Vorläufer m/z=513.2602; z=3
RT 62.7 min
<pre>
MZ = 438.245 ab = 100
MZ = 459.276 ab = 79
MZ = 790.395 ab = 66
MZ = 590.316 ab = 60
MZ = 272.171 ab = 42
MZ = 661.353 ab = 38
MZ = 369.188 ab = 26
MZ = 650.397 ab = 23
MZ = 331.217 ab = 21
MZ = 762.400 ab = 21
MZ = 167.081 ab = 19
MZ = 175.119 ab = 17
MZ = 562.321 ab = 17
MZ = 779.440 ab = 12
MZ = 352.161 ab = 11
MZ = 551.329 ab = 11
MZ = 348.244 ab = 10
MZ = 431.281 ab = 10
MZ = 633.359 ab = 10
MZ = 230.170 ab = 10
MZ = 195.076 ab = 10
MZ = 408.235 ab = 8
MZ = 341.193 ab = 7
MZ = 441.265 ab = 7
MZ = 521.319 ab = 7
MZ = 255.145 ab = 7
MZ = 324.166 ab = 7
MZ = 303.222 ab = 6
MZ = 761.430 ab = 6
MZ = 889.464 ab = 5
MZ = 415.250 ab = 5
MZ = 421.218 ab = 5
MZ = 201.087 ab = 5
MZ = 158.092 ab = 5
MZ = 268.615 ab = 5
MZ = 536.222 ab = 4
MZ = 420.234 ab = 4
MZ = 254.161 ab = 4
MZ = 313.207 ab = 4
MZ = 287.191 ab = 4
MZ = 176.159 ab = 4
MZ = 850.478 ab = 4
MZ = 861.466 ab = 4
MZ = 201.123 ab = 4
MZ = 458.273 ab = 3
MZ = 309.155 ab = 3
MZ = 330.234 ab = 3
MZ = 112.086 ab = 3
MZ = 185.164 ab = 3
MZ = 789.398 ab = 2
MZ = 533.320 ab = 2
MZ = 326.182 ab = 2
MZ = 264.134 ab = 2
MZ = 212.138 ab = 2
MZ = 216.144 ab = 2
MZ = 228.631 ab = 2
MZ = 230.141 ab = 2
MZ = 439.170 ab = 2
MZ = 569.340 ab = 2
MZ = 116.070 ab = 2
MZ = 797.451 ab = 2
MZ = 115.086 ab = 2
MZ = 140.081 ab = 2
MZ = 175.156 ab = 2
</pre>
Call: [TMT6plex]-TQMAEVLPS[Phospho]PR, near certain
Mods: a TMT 6/10/11-plex tag on the N-terminus and phosphorylation on S9; Calculated monoisotopic mass: 1536.7574 Da; Backbone bonds with an ion: 10 of 10; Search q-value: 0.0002; Protein's organism: Homo sapiens; Stretches of unproven order: none
Interpreted peaks:
- y4-H3PO4, 438.25
- b2, 459.28
- b5, 790.40
- b3, 590.32
- y2, 272.17
- b4, 661.35
- y6-H3PO4, 650.40
- b1, 331.22
- a5, 762.40
- y1, 175.12
- a3, 562.32
- y7-H3PO4, 779.44
- y5-H3PO4, 551.33
- a2, 431.28
- a4, 633.36
- whole tag, 230.17
- y3-H3PO4, 341.19
- b2-H2O, 441.27
- y2-NH3, 255.15
- a1, 303.22
- b6, 889.46
- internal-AE, 201.09
- y1-NH3, 158.09
- y4^2, 268.62
- y4, 536.22
- y2-H2O, 254.16
- y8-H3PO4, 850.48
- a6, 861.47
- immonium R-NH3, 112.09
- y3, 439.17

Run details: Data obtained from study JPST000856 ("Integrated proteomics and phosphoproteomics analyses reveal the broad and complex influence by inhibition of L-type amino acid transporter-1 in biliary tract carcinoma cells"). Biological source: Homo sapiens. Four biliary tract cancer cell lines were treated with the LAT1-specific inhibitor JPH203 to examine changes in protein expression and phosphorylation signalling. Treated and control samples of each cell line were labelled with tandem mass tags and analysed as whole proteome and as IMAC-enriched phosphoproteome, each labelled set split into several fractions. Sample conditions: strain: KKU-100; material: biliary tract cancer cells; extract: IMAC phosphopeptide enrichment. The proteins had been digested by trypsin. For these measurements the instrument was Q Exactive.